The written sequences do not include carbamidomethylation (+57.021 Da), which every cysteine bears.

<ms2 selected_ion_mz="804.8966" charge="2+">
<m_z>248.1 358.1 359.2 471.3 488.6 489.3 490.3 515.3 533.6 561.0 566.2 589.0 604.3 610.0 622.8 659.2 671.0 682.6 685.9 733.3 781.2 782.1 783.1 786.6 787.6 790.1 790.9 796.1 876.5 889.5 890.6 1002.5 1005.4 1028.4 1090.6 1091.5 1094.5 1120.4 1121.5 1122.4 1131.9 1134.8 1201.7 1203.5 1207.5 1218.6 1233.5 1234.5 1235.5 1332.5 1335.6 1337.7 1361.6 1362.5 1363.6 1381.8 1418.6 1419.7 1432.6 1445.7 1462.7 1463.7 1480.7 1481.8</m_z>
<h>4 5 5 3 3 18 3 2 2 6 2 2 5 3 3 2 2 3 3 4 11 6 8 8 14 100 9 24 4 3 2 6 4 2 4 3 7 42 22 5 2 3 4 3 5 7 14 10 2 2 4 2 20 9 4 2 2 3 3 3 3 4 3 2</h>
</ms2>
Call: [+26.0157]-SNYSELREDIQTK
Estimated confidence: 90%
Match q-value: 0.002 | Stretches of unproven order: S1-Y3, S4-E5
Identified fragments: 248.1 = y2; 489.3 = y4; 604.3 = y5; 733.3 = y6; 889.5 = y7; 1002.5 = y8; 1218.6 = y10; 610.0 = y10²⁺; 876.5 = b7; 1005.4 = b8; 1120.4 = b9; 1233.5 = b10; 1361.6 = b11; 1462.7 = b12; 359.2 = y3-NH3; 471.3 = y4-H2O; 796.1 = prec-H2O²⁺; 490.3 = y4+i; 1121.5 = b9+i; 1234.5 = b10+i; 1362.5 = b11+i

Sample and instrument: Sample species: Homo sapiens. Recorded for this sample: strain: MCF-7; material: cells; extract: immunoprecipitate, in-gel trypsin digest. The protease used was trypsin. Low-resolution MS/MS; allow 0.5 m/z on fragment masses.